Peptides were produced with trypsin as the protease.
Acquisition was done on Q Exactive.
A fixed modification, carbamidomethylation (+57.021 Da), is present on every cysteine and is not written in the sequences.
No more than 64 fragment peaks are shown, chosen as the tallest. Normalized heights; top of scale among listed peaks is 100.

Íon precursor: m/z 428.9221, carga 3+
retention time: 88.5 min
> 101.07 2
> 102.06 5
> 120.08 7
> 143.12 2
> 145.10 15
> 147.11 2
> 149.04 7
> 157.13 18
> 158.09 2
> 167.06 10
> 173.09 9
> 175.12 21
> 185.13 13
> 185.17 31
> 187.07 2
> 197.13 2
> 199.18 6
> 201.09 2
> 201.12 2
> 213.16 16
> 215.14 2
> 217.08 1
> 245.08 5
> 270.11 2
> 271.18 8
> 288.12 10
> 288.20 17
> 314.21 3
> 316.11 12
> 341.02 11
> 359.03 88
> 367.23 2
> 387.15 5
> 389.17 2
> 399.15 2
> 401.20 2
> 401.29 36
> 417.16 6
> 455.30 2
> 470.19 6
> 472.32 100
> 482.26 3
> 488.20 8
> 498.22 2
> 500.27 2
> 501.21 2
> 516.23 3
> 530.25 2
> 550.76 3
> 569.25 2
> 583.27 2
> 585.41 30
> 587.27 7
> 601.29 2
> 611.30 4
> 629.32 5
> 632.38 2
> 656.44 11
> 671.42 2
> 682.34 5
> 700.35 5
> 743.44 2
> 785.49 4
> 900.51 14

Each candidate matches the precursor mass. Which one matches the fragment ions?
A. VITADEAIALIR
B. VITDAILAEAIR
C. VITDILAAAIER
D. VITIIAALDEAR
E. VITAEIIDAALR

A
Matched b and y fragment ions: 13 for A, 6 for B, 4 for C, 3 for D and 5 for E.

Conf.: firm, 99%
Assignments:
102.06  imm. E
145.10  int TA-CO
157.13  int AI-CO
158.09  y1-NH3
173.09  int TA
175.12  y1
185.13  int AI
185.17  a2
187.07  int AD
197.13  int IT-H2O
201.09  int EA
213.16  b2
215.14  int IT
217.08  int DE-CO
245.08  int DE
270.11  int TAD-H2O
271.18  y2-NH3
288.12  int TAD
288.20  y2
314.21  b3
316.11  int ADE
367.23  b4-H2O
387.15  int ADEA
401.20  int ITAD
401.29  y3
417.16  int TADE
455.30  y4-NH3
472.32  y4
482.26  b5-H2O
500.27  b5
585.41  y5
611.30  b6-H2O
629.32  b6
656.44  y6
682.34  b7-H2O
700.35  b7
785.49  y7
900.51  y8